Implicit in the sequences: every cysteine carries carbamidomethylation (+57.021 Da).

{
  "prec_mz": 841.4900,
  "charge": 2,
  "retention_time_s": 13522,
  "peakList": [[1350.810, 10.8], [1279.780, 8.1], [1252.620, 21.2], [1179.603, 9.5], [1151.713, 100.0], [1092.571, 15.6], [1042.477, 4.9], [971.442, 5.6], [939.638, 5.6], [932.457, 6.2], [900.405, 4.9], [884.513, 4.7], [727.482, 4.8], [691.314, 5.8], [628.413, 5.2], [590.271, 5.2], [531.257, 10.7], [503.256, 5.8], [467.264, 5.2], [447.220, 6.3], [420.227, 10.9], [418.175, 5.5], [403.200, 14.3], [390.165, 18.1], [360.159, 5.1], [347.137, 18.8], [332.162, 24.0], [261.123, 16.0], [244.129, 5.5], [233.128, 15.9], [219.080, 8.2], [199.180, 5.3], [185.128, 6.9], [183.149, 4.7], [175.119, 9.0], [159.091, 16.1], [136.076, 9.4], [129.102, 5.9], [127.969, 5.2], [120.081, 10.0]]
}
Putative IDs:
1. ALM(ox)AQPDVLVINLLR [99%]
Error: +3.4 ppm; Matched intensity: 50%; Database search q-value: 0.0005; Order not fixed by the main ion series: A1-L2, P6-D7, V8-L9, I11-L14
Peak assignments: 1151.713 -> y10, 332.162 -> b3, 347.137 -> internal M(ox)AQ, 403.200 -> b4, 1350.810 -> y12, 531.257 -> b5, 175.119 -> y1, 219.080 -> internal M(ox)A, 1279.780 -> y11, 185.128 -> b2, 939.638 -> y8, 628.413 -> y5, 467.264 -> b5-64, 727.482 -> y6

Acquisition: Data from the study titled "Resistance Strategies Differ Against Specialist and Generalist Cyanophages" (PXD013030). Experimental condition: organism: Synechococcus; treatment: cyanophage infection. Proteins were subjected to digestion with trypsin. Mass spectrometer Q Exactive, fragmentation HCD.